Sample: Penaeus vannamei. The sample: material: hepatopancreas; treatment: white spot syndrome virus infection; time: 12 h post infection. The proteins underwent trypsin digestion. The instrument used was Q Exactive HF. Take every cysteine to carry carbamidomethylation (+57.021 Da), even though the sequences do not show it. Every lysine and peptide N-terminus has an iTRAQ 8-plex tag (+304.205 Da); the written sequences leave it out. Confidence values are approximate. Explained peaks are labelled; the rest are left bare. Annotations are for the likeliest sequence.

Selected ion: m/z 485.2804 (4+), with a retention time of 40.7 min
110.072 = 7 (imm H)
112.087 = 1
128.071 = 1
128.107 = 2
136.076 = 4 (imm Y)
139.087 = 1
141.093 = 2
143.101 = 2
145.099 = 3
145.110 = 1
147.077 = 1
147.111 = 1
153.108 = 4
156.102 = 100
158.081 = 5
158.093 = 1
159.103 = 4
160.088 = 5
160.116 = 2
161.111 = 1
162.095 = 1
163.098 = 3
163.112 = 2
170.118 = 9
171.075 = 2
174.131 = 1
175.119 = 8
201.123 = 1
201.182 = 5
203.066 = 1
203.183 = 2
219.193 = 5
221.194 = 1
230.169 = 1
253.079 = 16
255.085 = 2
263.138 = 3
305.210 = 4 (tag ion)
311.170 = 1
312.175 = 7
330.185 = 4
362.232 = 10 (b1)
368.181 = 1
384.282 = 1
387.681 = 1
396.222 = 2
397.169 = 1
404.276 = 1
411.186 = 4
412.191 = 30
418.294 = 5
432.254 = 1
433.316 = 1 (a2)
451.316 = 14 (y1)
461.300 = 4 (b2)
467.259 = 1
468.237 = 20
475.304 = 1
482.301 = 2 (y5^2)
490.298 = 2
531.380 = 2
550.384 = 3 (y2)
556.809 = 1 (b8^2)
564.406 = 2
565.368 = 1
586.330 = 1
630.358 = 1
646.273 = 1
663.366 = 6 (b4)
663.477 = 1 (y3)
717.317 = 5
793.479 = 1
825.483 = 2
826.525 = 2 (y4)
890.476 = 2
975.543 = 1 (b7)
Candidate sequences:
- GVSDLAQHYLVK: 0.90
Modifications: only the fixed ones | Chemical formula: C74[13C]14H144N22[15N]2O24 | Calculated mass: 1937.1196 Da | Error: -13.9 ppm | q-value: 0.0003 | Protein: T-complex protein 1 subunit gamma (C7M84_004987, A0A3R7MH58) | Protein positions: 297-308 | Measured neutral mass: 1937.092 Da